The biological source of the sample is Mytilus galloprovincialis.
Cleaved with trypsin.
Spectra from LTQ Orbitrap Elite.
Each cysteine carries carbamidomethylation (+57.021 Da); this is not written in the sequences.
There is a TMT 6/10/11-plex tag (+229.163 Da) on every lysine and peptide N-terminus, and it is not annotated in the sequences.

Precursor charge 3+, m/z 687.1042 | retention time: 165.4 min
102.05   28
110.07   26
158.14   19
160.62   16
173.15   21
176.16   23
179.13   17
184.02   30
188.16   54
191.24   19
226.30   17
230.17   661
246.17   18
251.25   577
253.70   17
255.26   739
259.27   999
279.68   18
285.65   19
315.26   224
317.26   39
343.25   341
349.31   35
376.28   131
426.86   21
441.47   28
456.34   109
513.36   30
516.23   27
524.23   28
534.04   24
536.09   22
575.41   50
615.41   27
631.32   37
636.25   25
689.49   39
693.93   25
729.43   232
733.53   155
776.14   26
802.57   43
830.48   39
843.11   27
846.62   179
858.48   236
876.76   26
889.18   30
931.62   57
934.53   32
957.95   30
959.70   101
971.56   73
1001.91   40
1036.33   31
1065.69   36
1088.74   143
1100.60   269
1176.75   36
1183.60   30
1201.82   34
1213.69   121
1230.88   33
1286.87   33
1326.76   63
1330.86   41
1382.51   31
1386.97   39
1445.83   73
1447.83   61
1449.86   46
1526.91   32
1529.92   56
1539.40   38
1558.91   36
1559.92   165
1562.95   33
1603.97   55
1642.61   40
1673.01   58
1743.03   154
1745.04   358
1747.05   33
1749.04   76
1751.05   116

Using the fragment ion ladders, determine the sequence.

Precursor record: m/z 687.1042 | charge 3+ | neutral mass 2058.291 Da.

y ladder from the C-terminus, baseline water + proton = 19.018:
y1 376.28: +357.26 = K(+229.16)
y2 733.53: +357.25 = K(+229.16)
y3 846.62: +113.09 = L/I
y4 959.70: +113.08 = L/I
y5 1088.74: +129.04 = E
y6 1201.82: +113.08 = L/I
y7 1330.86: +129.04 = E
y(n) 1603.97: +273.11 = a mass that would fit C(+57.02) + L/I, or S + W
Delta (MH+ - last y): 455.33 = perhaps L/I + L/I, after taking off the terminal +229.16

b ladder (N-terminus first), start = proton (1.007):
b1 343.25: +342.24 = L/I with the terminal +229.16
b2 456.34: +113.09 = L/I
b3 513.36: +57.02 = G
b5 729.43: +216.07 = a mass that would fit D + T, or E + S
b6 858.48: +129.05 = E
b7 971.56: +113.08 = L/I
b8 1100.60: +129.04 = E
b9 1213.69: +113.09 = L/I
b10 1326.76: +113.07 = L/I
Last b ion to MH+ minus water: 714.53 = perhaps K(+229.16) + K(+229.16)

Reading, N- to C-terminus: LLG{216.07}ELELLKK (unresolved stretches are given as masses). L is written for L/I.

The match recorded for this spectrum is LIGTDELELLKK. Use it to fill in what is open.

TD weighs 216.075, for the gap of 216.07.
Peptide mass: 2058.291 Da (calculated).

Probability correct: 99%
Marked peaks: 102.05 is imm. E, 230.17 is intact tag, 315.26 is a1, 343.25 is b1, 376.28 is y1, 456.34 is b2, 513.36 is b3, 729.43 is b5, 733.53 is y2, 830.48 is a6, 846.62 is y3, 858.48 is b6, 959.70 is y4, 971.56 is b7, 1088.74 is y5, 1100.60 is b8, 1201.82 is y6, 1213.69 is b9, 1326.76 is b10, 1330.86 is y7, 1529.92 is y9-NH3, 1603.97 is y10